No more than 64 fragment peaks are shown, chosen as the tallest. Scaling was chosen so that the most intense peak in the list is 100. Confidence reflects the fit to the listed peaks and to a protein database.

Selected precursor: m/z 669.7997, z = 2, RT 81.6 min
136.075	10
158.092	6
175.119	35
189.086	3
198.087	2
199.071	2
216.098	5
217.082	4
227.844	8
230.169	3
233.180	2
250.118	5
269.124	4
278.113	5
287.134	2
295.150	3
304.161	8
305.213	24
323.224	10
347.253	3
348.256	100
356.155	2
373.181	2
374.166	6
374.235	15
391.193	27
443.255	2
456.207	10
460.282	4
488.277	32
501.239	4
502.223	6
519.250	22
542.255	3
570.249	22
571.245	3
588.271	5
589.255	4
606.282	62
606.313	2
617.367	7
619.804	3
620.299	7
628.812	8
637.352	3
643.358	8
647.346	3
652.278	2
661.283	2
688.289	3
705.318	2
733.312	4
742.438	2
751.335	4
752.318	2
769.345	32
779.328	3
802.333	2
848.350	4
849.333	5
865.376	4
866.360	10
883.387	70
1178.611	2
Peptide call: (+304.21)-C(+47.98)NYSQSER
Match probability: 90%
From protein: Zinc finger CCCH-type antiviral protein 1 (ZC3HAV1, Q7Z2W4); Observed mass: 1337.585 Da; Residues whose order the peaks leave open: none
Fragment assignments: imm Y (136.075), y1-NH3 (158.092), y1 (175.119), int(SE-CO) (189.086), int(SQ-H2O) (198.087), int(SE-H2O) (199.071), int(SQ) (216.098), int(SE) (217.082), int(NY-CO) (250.118), int(NY) (278.113), y2-NH3 (287.134), y2 (304.161), whole tag (305.213), y3-H2O (373.181), y3-NH3 (374.166), y3 (391.193), b1 (456.207), y4-H2O (501.239), y4-NH3 (502.223), y4 (519.250), a2 (542.255), b2 (570.249), y5-H2O (588.271), y5-NH3 (589.255), y5 (606.282), precursor-NH3++ (661.283), a3 (705.318), b3 (733.312), y6-H2O (751.335), y6-NH3 (752.318), y6 (769.345), b4-H2O (802.333), y7-H2O (865.376), y7-NH3 (866.360), y7 (883.387)

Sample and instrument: Taxonomy: Homo sapiens. Digest: trypsin. Note that fragmentation was by HCD.